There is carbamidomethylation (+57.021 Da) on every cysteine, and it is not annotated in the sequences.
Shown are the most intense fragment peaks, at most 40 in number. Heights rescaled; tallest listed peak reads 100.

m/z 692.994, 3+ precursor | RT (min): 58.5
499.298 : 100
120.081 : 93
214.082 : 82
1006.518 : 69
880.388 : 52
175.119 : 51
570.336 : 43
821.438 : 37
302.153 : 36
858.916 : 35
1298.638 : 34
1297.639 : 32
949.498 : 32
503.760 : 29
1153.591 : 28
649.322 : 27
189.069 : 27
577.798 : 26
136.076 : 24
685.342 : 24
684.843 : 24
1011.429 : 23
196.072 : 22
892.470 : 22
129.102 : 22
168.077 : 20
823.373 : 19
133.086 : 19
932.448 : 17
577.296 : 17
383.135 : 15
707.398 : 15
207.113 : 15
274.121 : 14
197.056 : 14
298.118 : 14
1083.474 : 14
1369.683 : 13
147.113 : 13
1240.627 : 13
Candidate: (+42.01)-GNFGGSFAGSFGGAGGHAPGVAR, 0.99
Mods: acetylation on the N-terminus | Molecular formula: C91H129N29O28 | Theoretical neutral mass: 2075.9562 Da | Backbone bonds with an ion: 14 of 22 | Protein's organism: Homo sapiens | Neutral mass: 2075.960 Da | Residues whose order the peaks leave open: G1-N2, G4-F7, P19-A22
Fragment annotation:
  499.30 y5
  120.08 immonium F
  214.08 b2
  1006.52 y12
  175.12 y1
  570.34 y6
  821.44 y9
  858.92 y20^2
  1298.64 y15 isotope
  1297.64 y15
  949.50 y11
  503.76 y12^2
  1153.59 y13
  649.32 y15^2
  685.34 y16^2 isotope
  684.84 y16^2
  196.07 b2-H2O
  892.47 y10
  932.45 y21^2
  577.30 y13^2
  707.40 y7
  197.06 b2-NH3
  1240.63 y14

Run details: Sample origin: Homo sapiens. The enzyme used for digestion was trypsin. The method of fragmentation was HCD.